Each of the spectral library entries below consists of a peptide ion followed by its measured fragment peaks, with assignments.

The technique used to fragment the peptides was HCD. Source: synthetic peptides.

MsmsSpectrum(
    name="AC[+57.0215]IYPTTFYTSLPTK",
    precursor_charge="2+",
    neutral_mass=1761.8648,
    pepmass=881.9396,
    peak_list=[(204.08,29,"a2"),(215.05,49),(232.07,417,"b2"),(243.12,389),(249.16,16),(254.15,176),(274.12,17,"int(C[+57.0215]I)"),(317.16,11,"a3"),(345.16,511,"b3"),(345.21,105,"y3"),(374.17,16),(395.14,12),(437.18,25,"int(C[+57.0215]IY)"),(458.30,14,"y4"),(480.23,78,"a4"),(508.22,88,"b4"),(545.33,19,"y5"),(628.33,118,"y11^2"),(646.38,22,"y6"),(679.29,11),(700.86,11,"y12-H2O^2"),(709.86,127,"y12^2"),(809.44,37,"y7"),(875.43,19),(893.44,44),(911.45,28),(956.51,46,"y8"),(1056.50,12),(1057.55,33,"y9"),(1074.52,14),(1158.61,46,"y10"),(1237.64,33,"y11-H2O"),(1255.66,1000,"y11"),(1400.70,13,"y12-H2O"),(1418.72,321,"y12"),(1456.49,67),(1520.49,215),(1531.80,118,"y13")]
)
Estimated confidence: 99%

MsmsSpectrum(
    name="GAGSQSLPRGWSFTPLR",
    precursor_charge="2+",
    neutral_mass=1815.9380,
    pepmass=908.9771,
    peak_list=[(112.09,67,"R-NH3 immonium"),(120.08,88,"F immonium"),(129.07,88,"b2"),(129.10,137),(158.09,101,"a3"),(175.12,993,"y1"),(183.15,233,"int(LP-CO)"),(186.09,84,"b3"),(211.14,162,"int(LP)"),(216.10,113,"int(SQ)"),(228.17,75),(255.11,116,"b4-H2O"),(271.18,114,"y2-NH3"),(273.12,175,"b4"),(342.14,64),(366.14,81),(368.23,661,"y3-NH3"),(385.26,334,"y3"),(453.17,75),(469.28,73,"y4-NH3"),(470.20,115,"b6-H2O"),(486.30,90,"y4"),(565.28,75),(566.26,77),(573.30,75,"a7"),(583.28,104,"b7-H2O"),(600.32,64,"y10-NH3^2"),(600.82,64,"y10-NH3^2+i"),(601.30,65,"b7"),(608.83,178,"y10^2"),(633.37,72,"y5"),(665.37,84,"y11^2"),(708.89,89,"y12^2"),(720.40,141,"y6"),(845.45,69),(854.45,125,"b9"),(877.95,83),(886.96,777),(890.97,64),(891.46,268),(893.97,212),(899.97,620,"prec-H2O^2"),(900.47,1000,"prec-NH3^2"),(901.43,101),(963.50,322,"y8"),(1102.58,85,"y9-NH3"),(1155.61,105),(1156.62,144),(1174.64,90),(1184.58,89,"b12"),(1199.63,990,"y10-NH3"),(1303.66,103),(1312.73,154,"y11-NH3"),(1331.66,100),(1388.70,110),(1389.68,73),(1399.75,155,"y12-NH3"),(1400.74,157),(1404.71,256,"a14"),(1414.68,88,"b14-H2O"),(1432.70,267,"b14"),(1614.83,237,"y14-NH3"),(1642.83,111,"b16"),(1643.82,153)]
)
Estimated confidence: 99%

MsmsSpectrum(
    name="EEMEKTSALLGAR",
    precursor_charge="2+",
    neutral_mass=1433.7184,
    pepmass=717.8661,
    peak_list=[(102.05,63,"a1"),(104.05,97,"M immonium"),(129.10,503),(136.08,58),(159.09,65),(175.12,208,"y1"),(192.59,58),(231.10,114,"a2"),(233.10,71,"int(EM-CO)"),(234.14,75),(240.13,215,"int(EK-H2O)"),(241.08,98,"b2-H2O"),(245.13,81),(258.15,84,"int(EK)"),(259.09,299,"b2"),(261.09,145,"int(EM)"),(262.14,165),(276.17,139),(303.18,176,"y3"),(326.14,62),(328.87,59),(344.15,185),(361.20,295),(372.12,161,"b3-H2O"),(375.22,88),(384.92,72),(390.13,101,"b3"),(416.26,140,"y4"),(432.11,67),(457.23,74),(458.78,102,"y9^2"),(474.20,707),(519.17,95,"b4"),(529.35,81,"y5"),(548.75,60),(588.33,95),(588.83,195,"y11^2"),(589.32,105),(600.38,131,"y6"),(644.34,66,"y12-H2O^2"),(653.36,201,"y12^2"),(675.34,96),(685.85,94),(686.36,106),(687.41,399,"y7"),(699.35,200),(700.35,259),(708.37,89),(708.86,553,"prec-H2O^2"),(710.32,65),(748.32,94,"b6"),(755.15,59),(788.46,1000,"y8"),(797.48,68),(899.51,61),(916.55,402,"y9"),(917.57,165),(1011.95,64),(1045.60,191,"y10"),(1094.37,60),(1160.96,69),(1177.65,90),(1260.64,79),(1335.54,67)]
)
Estimated confidence: 99%